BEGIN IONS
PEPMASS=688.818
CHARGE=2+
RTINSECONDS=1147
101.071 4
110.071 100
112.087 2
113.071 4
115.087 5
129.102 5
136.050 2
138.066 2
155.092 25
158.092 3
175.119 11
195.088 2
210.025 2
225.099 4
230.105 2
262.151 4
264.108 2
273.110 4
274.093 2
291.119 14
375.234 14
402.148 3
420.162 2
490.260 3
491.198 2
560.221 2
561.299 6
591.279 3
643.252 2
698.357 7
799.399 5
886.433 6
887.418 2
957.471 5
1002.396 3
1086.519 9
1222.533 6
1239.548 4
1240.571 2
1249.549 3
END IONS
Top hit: HH(+15.99)EASTHADISR 0.70; or H(+15.99)HEASTHADISR 0.15
Source protein: Filaggrin (FLG, P20930) | Protein's organism: Homo sapiens
Matched peaks for the first candidate: 110.071 [imm. H] | 375.234 [y3] | 291.119 [b2] | 175.119 [y1] | 1086.519 [y10] | 698.357 [y6] | 1222.533 [y11-NH3] | 561.299 [y5] | 886.433 [y8] | 957.471 [y9] | 799.399 [y7] | 273.110 [b2-H2O] | 262.151 [y2] | 1239.548 [y11] | 490.260 [y4] | 1002.396 [b9] | 158.092 [y1-NH3] | 402.148 [b3-H2O] | 420.162 [b3] | 112.087 [imm. R-NH3] | 560.221 [b5-H2O] | 491.198 [b4]

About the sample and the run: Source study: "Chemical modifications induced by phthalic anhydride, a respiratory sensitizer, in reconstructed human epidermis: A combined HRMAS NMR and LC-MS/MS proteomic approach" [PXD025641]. Organism(s): Homo sapiens. Conditions of this sample: material: reconstructed human epidermis; treatment: phthalic anhydride (13C). Digestion of the proteins employed trypsin. Recorded on Q Exactive HF.